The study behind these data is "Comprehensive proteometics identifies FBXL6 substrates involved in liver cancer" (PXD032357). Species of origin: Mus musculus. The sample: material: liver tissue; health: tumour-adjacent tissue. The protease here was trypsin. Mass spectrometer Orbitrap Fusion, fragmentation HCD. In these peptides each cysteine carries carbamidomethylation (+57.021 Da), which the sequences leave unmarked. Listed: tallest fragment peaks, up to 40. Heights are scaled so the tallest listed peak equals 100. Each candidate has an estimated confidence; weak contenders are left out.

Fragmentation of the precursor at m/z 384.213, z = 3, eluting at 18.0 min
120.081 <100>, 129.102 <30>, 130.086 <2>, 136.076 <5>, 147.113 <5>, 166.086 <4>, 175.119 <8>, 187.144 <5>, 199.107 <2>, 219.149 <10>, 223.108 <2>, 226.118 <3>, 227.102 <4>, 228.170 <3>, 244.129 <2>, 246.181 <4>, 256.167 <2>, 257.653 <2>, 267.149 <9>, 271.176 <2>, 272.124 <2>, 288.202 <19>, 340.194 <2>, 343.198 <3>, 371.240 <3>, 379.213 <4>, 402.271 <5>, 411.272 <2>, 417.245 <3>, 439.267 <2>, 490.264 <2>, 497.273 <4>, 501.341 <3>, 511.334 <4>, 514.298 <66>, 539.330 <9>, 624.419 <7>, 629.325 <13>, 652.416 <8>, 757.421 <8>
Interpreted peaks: y1 = 175.119; y2 = 288.202; y3 = 417.245; y4 = 514.298; y4++ = 257.653; y5 = 629.325; y6 = 757.421; y6++ = 379.213; y2-NH3 = 271.176; y4-NH3 = 497.273; a2 = 267.149; int PE-CO = 199.107; int PE = 227.102; int VK = 228.170; int KD = 244.129; int VKD = 343.198; int FVKD = 490.264; imm. F = 120.081
ID: FFVKDPEIR (99%)
Modifications: none | Formula: C55H83N13O14 | Calculated mass: 1149.6182 Da | Share of listed intensity explained: 68% | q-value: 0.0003 | Residues whose order the peaks leave open: F1-V3